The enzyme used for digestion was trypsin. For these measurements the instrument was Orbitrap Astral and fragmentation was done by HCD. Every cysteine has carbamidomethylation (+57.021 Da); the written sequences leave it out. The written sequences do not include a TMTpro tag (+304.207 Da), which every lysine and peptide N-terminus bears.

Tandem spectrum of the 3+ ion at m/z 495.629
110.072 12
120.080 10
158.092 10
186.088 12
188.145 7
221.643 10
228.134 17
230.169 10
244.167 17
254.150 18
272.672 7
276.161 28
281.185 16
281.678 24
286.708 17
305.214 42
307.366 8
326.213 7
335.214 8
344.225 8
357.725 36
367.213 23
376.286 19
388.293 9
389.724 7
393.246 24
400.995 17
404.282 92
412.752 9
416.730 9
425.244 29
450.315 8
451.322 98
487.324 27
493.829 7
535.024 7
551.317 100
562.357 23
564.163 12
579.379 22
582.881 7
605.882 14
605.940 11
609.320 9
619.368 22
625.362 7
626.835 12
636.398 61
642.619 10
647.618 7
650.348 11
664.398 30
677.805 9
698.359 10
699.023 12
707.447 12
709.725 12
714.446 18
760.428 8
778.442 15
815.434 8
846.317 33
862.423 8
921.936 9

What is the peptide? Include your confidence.
VM(+15.99)LNAGQK - 0.99

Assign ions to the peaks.
158.092 -> int. NA-CO; 186.088 -> int. NA; 228.134 -> int. LN; 281.678 -> y2-NH3²⁺; 305.214 -> intact tag; 376.286 -> a1; 404.282 -> b1; 451.322 -> y1; 551.317 -> b2; 562.357 -> y2-NH3; 579.379 -> y2; 619.368 -> y3-NH3; 636.398 -> y3; 664.398 -> b3; 707.447 -> y4; 714.446 -> b4-CH4SO; 760.428 -> b4-H2O; 778.442 -> b4

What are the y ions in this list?
y1, y2, y3 and y4.

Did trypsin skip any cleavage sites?
No missed cleavages.

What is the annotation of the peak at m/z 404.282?
The ion at m/z 404.282 is b1, corresponding to the first residue (V), charge 1+.

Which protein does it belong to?
Tensin-1 (TNS1, Q9HBL0), residues 1831 to 1838.